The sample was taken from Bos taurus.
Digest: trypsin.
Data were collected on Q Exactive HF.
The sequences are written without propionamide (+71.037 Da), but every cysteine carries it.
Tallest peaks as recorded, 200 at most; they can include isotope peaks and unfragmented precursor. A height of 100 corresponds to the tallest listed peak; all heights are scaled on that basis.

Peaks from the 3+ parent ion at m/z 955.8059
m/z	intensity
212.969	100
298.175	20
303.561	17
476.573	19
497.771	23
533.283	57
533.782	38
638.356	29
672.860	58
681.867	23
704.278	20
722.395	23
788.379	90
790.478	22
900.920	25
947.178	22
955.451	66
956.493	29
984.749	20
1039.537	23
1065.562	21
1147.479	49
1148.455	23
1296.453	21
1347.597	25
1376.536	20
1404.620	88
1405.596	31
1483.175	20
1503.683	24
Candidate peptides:
- RLGQHVVGM[Oxidation]APLSVGSLDDEPGGEAETK - 0.90
Calculated mass: 2864.3974 Da
Precursor error: -0.5 ppm
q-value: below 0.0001
Source protein: Elongation factor Ts, mitochondrial (TSFM, P43896)
Protein positions: 268-295
Organism: Bos taurus
Labelled peaks:
mz,ion
298.175,int(PLS)
497.771,b9 2+
533.283,b10 2+
533.782,b10 2+ iso1
638.356,b12 2+
672.860,b13-H2O 2+
681.867,b13 2+
722.395,b14-H2O 2+
788.379,y8
790.478,b7
900.920,y18 2+
1039.537,b20 2+
1065.562,b10
1147.479,y11
1347.597,y13
1404.620,y14
1503.683,y15